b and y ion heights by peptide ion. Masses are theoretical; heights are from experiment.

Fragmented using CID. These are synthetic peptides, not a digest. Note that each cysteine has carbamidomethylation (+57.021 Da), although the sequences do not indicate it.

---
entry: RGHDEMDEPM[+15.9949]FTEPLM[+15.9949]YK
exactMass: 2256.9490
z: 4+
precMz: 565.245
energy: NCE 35
peaks:
  233.611: 4  # b4++
  242.771: 2  # b6+++
  298.133: 14  # b5++
  310.176: 5  # y2
  334.178: 29  # y5++
  351.189: 3  # b3
  356.479: 3  # b9+++
  363.653: 5  # b6++
  398.699: 3  # y6++
  405.490: 26  # b10+++
  421.167: 8  # b7++
  449.223: 8  # y7++
  454.513: 17  # b11+++
  457.212: 3  # y3
  466.216: 3  # b4
  485.688: 29  # b8++
  488.196: 68  # b12+++
  522.757: 10  # y8++
  531.210: 24  # b13+++
  534.214: 13  # b9++
  570.296: 1  # y4
  595.258: 5  # b5
  596.275: 5  # y9++
  601.255: 3  # b15+++
  607.732: 35  # b10++
  644.801: 7  # y10++
  650.267: 9  # b16+++
  667.348: 100  # y5
  681.266: 36  # b11++
  682.283: 8  # y16+++
  704.622: 3  # b17+++
  709.323: 3  # y11++
  726.299: 3  # b6
  731.790: 13  # b12++
  796.391: 51  # y6
  841.326: 1  # b7
  897.439: 11  # y7
  901.380: 2  # b15++
  970.368: 2  # b8
  974.897: 2  # b16++
  1044.507: 6  # y8

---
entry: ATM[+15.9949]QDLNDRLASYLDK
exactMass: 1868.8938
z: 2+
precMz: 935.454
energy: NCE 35
peaks:
  262.140: 3  # y2
  320.127: 2  # b3
  375.224: 23  # y3
  448.186: 2  # b4
  483.274: 2  # y8++
  531.238: 1  # b9++
  538.287: 27  # y4
  563.213: 16  # b5
  587.780: 4  # b10++
  597.809: 1  # y10++
  623.298: 4  # b11++
  625.319: 54  # y5
  654.351: 26  # y11++
  666.814: 5  # b12++
  676.297: 8  # b6
  696.356: 22  # y6
  711.865: 5  # y12++
  748.346: 7  # b13++
  775.894: 13  # y13++
  790.340: 4  # b7
  804.888: 10  # b14++
  809.440: 16  # y7
  849.412: 33  # y14++
  862.401: 25  # b15++
  899.936: 16  # y15++
  905.367: 85  # b8
  965.541: 100  # y8
  1061.468: 13  # b9
  1080.568: 14  # y9
  1174.552: 26  # b10
  1194.611: 24  # y10
  1245.589: 71  # b11
  1307.695: 66  # y11
  1332.621: 32  # b12
  1422.722: 12  # y12
  1495.685: 36  # b13
  1550.781: 5  # y13
  1608.769: 47  # b14
  1723.796: 41  # b15

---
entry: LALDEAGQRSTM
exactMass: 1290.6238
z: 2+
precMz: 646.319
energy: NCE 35
peaks:
  185.128: 3  # b2
  251.106: 18  # y2
  298.213: 7  # b3
  338.138: 9  # y3
  413.239: 22  # b4
  440.203: 2  # y8++
  477.754: 24  # b9++
  494.239: 48  # y4
  497.717: 8  # y9++
  521.270: 13  # b10++
  542.282: 21  # b5
  554.259: 100  # y10++
  571.794: 52  # b11++
  589.777: 6  # y11++
  613.319: 35  # b6
  622.298: 19  # y5
  670.341: 6  # b7
  679.319: 93  # y6
  750.356: 52  # y7
  798.399: 24  # b8
  879.399: 35  # y8
  954.500: 51  # b9
  994.426: 47  # y9
  1041.532: 47  # b10
  1107.510: 20  # y10
  1142.580: 14  # b11
  1178.547: 2  # y11

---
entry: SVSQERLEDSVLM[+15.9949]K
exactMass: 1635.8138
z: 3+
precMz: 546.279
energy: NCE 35
peaks:
  187.108: 6  # b2
  407.232: 2  # y3
  465.238: 3  # b8++
  522.751: 2  # b9++
  531.241: 2  # b5
  553.797: 1  # y9++
  593.333: 2  # y5
  618.319: 5  # y10++
  682.348: 5  # y11++
  708.360: 5  # y6
  725.864: 100  # y12++
  837.402: 1  # y7

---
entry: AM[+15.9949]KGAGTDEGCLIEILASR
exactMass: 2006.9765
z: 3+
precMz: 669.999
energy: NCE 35
peaks:
  219.080: 1  # b2
  223.640: 2  # y4++
  262.151: 13  # y2
  280.182: 3  # y5++
  333.188: 42  # y3
  344.703: 2  # y6++
  347.175: 2  # b3
  374.668: 3  # b8++
  401.245: 3  # y7++
  404.196: 2  # b4
  439.190: 3  # b9++
  446.272: 34  # y4
  457.787: 3  # y8++
  467.700: 3  # b10++
  475.233: 4  # b5
  532.255: 3  # b6
  537.802: 12  # y9++
  547.716: 8  # b11++
  559.356: 52  # y5
  566.313: 5  # y10++
  604.258: 42  # b12++
  630.834: 10  # y11++
  633.302: 10  # b7
  660.800: 100  # b13++
  688.399: 97  # y6
  725.321: 30  # b14++
  738.872: 4  # y13++
  748.329: 14  # b8
  767.383: 11  # y14++
  781.863: 28  # b15++
  801.483: 56  # y7
  802.901: 17  # y15++
  831.412: 6  # y16++
  838.405: 44  # b16++
  873.924: 27  # b17++
  877.372: 5  # b9
  895.459: 9  # y17++
  914.567: 16  # y8
  917.440: 8  # b18++
  934.393: 2  # b10
  968.977: 1  # y18++
  1074.598: 3  # y9
  1094.424: 7  # b11
  1131.619: 2  # y10
  1207.508: 7  # b12
  1320.592: 2  # b13

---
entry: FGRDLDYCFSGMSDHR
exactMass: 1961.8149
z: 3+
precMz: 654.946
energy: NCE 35
peaks:
  257.622: 3  # y4++
  295.158: 2  # b5++
  312.178: 53  # y2
  323.142: 3  # y5++
  351.653: 9  # y6++
  352.672: 2  # b6++
  361.198: 3  # b3
  395.169: 31  # y7++
  427.205: 8  # y3
  434.203: 6  # b7++
  468.703: 20  # y8++
  476.225: 4  # b4
  514.237: 64  # y4
  548.719: 21  # y9++
  587.753: 21  # b9++
  589.309: 12  # b5
  630.250: 58  # y10++
  631.269: 25  # b10++
  645.277: 26  # y5
  659.780: 2  # b11++
  687.764: 10  # y11++
  702.299: 88  # y6
  704.336: 52  # b6
  725.300: 8  # b12++
  744.306: 4  # y12++
  768.816: 6  # b13++
  789.331: 100  # y7
  801.819: 3  # y13++
  826.329: 13  # b14++
  867.400: 29  # b7
  879.870: 2  # y14++
  894.859: 20  # b15++
  908.380: 1  # y15++
  936.399: 55  # y8
  1027.430: 31  # b8
  1096.430: 7  # y9
  1174.499: 11  # b9
  1261.531: 4  # b10
  1318.552: 3  # b11

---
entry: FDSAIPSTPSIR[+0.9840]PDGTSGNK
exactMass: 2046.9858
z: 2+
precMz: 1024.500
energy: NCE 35
peaks:
  350.135: 2  # b3
  421.172: 5  # b4
  506.257: 7  # y5
  534.256: 21  # b5
  563.278: 5  # y6
  615.310: 1  # y12++
  678.305: 1  # y7
  718.341: 2  # b7
  757.876: 56  # y15++
  775.358: 28  # y8
  814.418: 5  # y16++
  819.388: 10  # b8
  893.453: 1  # y18++
  894.426: 2  # b18++
  916.441: 1  # b9
  932.443: 11  # y9
  1003.473: 100  # b10
  1116.557: 7  # b11
  1229.612: 24  # y12
  1273.642: 11  # b12
  1330.660: 3  # y13
  1417.692: 2  # y14
  1485.722: 2  # b14
  1514.745: 79  # y15

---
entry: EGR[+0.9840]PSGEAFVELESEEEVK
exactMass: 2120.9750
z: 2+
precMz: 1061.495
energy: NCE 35
peaks:
  344.156: 5  # b3
  375.224: 1  # y3
  504.266: 4  # y4
  633.309: 3  # y5
  714.305: 1  # b7
  720.341: 20  # y6
  785.342: 1  # b8
  849.384: 19  # y7
  889.920: 100  # y16++
  932.411: 2  # b9
  962.468: 23  # y8
  968.463: 6  # y17++
  988.442: 7  # b18++
  996.973: 2  # y18++
  1031.479: 44  # b10
  1091.510: 53  # y9
  1160.522: 3  # b11
  1190.579: 31  # y10
  1273.606: 3  # b12
  1337.647: 31  # y11
  1402.649: 4  # b13
  1408.684: 27  # y12
  1537.727: 5  # y13
  1594.748: 8  # y14
  1681.780: 3  # y15
  1778.833: 49  # y16
  1975.877: 1  # b18